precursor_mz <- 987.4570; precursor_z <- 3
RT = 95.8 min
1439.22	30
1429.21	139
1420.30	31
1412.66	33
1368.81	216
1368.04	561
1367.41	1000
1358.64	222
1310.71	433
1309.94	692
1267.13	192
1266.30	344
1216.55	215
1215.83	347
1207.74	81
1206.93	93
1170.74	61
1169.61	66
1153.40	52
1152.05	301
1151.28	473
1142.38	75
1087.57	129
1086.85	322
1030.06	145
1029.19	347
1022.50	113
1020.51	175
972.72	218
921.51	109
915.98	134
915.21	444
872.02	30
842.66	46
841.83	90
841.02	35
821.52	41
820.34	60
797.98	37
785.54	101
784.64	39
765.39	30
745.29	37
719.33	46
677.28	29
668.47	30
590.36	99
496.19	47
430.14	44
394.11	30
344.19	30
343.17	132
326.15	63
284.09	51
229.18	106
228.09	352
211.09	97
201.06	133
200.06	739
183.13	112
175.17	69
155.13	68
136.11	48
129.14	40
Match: NLDSTEEDLDFLRDQFTTTEVNMAR [99%]
Mods: none
Elemental formula: C124H194N34O48S
Precursor mass error: -0.5 ppm
Share of listed intensity explained: 61%
Cleavages seen: 18 of 24
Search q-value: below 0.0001
Observed mass: 2959.349 Da
Stretches of unproven order: N1-L2, L12-R13, D14-Q15, V21-A24
Assignments:
1439.22	30 [unassigned]
1429.21	139 [unassigned]
1420.30	31 [unassigned]
1412.66	33 [y12]
1368.81	216 [unassigned]
1368.04	561 [unassigned]
1367.41	1000 [y23 2+]
1358.64	222 [unassigned]
1310.71	433 [unassigned]
1309.94	692 [y22 2+]
1267.13	192 [unassigned]
1266.30	344 [y21 2+]
1216.55	215 [unassigned]
1215.83	347 [y20 2+]
1207.74	81 [unassigned]
1206.93	93 [y20-H2O 2+ or y20-NH3 2+]
1170.74	61 [y10 13C]
1169.61	66 [y10]
1153.40	52 [unassigned]
1152.05	301 [unassigned]
1151.28	473 [y19 2+]
1142.38	75 [unassigned]
1087.57	129 [unassigned]
1086.85	322 [y18 2+]
1030.06	145 [unassigned]
1029.19	347 [y17 2+]
1022.50	113 [y9]
1020.51	175 [unassigned]
972.72	218 [y16 2+]
921.51	109 [y8]
915.98	134 [unassigned]
915.21	444 [y15 2+]
872.02	30 [unassigned]
842.66	46 [unassigned]
841.83	90 [y14 2+]
841.02	35 [unassigned]
821.52	41 [y7 13C]
820.34	60 [y7]
797.98	37 [unassigned]
785.54	101 [unassigned]
784.64	39 [unassigned]
765.39	30 [unassigned]
745.29	37 [unassigned]
719.33	46 [y6]
677.28	29 [unassigned]
668.47	30 [unassigned]
590.36	99 [y5]
496.19	47 [unassigned]
430.14	44 [b4]
394.11	30 [unassigned]
344.19	30 [unassigned]
343.17	132 [b3]
326.15	63 [b3-NH3]
284.09	51 [unassigned]
229.18	106 [unassigned]
228.09	352 [b2]
211.09	97 [b2-NH3]
201.06	133 [unassigned]
200.06	739 [a2]
183.13	112 [unassigned]
175.17	69 [y1]
155.13	68 [unassigned]
136.11	48 [unassigned]
129.14	40 [unassigned]

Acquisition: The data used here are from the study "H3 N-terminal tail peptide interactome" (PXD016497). Sample from Xenopus laevis. Recorded for this sample: material: egg extract; extract: biotinylated H3.3 N-terminal tail peptide pull-down, streptavidin beads. The proteins underwent trypsin digestion. Precursors were fragmented using HCD; instrument: Orbitrap Fusion. Expect fragment mass errors of up to 0.5 m/z.